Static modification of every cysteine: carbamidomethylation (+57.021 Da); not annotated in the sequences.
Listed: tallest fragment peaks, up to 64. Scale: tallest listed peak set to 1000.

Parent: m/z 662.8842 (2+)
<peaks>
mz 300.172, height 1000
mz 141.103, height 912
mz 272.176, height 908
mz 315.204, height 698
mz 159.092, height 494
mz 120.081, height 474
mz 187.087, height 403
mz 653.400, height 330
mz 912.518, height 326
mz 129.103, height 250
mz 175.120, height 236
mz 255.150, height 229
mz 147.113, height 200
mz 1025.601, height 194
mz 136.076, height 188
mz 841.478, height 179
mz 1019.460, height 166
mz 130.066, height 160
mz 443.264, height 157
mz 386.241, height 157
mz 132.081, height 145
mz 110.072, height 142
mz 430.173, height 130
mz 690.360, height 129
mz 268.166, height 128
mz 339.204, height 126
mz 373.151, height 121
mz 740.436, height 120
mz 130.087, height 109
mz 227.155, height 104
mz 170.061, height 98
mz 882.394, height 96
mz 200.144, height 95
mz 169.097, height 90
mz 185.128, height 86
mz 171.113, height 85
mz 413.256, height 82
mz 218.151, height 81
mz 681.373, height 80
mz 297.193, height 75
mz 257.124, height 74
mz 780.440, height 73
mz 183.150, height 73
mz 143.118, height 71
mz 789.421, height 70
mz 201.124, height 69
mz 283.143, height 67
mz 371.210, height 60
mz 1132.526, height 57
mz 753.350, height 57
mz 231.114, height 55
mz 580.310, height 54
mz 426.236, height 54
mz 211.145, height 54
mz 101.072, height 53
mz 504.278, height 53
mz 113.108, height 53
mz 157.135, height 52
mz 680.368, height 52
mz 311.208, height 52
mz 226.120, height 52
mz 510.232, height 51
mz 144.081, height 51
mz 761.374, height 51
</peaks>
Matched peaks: y1 +K at 147.113; y2 +A at 218.151; y3 +P at 315.204; y4 +A at 386.241; y5 +G at 443.264; y7 +PL at 653.400; y8 +S at 740.436; y9 +T at 841.478; y10 +A at 912.518; y11 +I at 1025.601; b2 +LW at 300.172; b3 +I at 413.256; y1-H2O at 129.103; y1-NH3 at 130.087; y2-NH3 at 201.124; y3-H2O at 297.193; y5-NH3 at 426.236; a2 at 272.176; internal-AP-CO at 141.103; internal-LG-CO at 143.118; internal-IA-CO at 157.135; internal-AP at 169.097; internal-LG at 171.113; internal-PL-CO at 183.150; internal-IA at 185.128; internal-PL at 211.145; internal-GAP at 226.120; internal-PLG at 268.166; internal-PLGA at 339.204; internal-WIA at 371.210; imm(W) at 159.092
Rank 1: LWIATSPLGAPAK (prob. 0.98)
Modifications: none
Calculated mass: 1323.7551 Da
Precursor mass error: -0.9 ppm
Explained intensity: 65%
Protein: Chaperone dnaK (NCU09485, Q7SBZ8)
Protein positions: 485-497
Neutral mass: 1323.754 Da
Residues whose order the peaks leave open: L1-W2, P7-L8

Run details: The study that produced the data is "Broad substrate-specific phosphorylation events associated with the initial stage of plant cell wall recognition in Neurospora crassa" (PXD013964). Source organism: Neurospora crassa. The sample: strain: FGSC 2489; genotype: wild type; medium: Vogel's salts, pre-grown on 2% sucrose; treatment: cellobiose; dose: 0.5%; time: 2 minute. The peptides come from proteins digested with trypsin. Instrument used: Q Exactive.